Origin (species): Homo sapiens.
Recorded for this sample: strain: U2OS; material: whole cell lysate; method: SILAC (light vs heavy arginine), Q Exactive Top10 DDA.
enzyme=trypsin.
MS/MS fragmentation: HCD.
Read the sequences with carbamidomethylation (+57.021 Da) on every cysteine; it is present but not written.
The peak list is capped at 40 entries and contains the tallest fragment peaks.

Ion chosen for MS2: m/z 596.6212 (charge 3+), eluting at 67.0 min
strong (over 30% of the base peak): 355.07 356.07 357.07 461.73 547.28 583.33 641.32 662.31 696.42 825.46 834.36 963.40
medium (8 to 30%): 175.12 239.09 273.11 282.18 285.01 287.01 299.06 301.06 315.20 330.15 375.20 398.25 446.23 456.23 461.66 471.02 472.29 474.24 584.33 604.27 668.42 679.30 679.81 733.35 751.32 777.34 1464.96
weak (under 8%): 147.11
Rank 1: RLQGQLEQ(deam)GDDTAAER, 0.99
PTMs: deamidation on Q8
Molecular formula: C71H118N24O30
Theoretical neutral mass: 1786.8446 Da
Precursor error: -1.6 ppm
Share of listed intensity explained: 47%
Protein: ATP-binding cassette sub-family F member 1 (ABCF1, Q8NE71)
Protein's organism: Homo sapiens
Precursor neutral mass: 1786.842 Da
Stretches of unproven order: R1-Q3, G4-Q5, A14-E15
Annotated peaks: 175.12 is y1 | 375.20 is y3 | 398.25 is b3 | 446.23 is y4 | 547.28 is y5 | 583.33 is b5 | 662.31 is y6 | 668.42 is a6 | 696.42 is b6 | 751.32 is y14-NH3^2+ | 777.34 is y7 | 825.46 is b7 | 834.36 is y8 | 963.40 is y9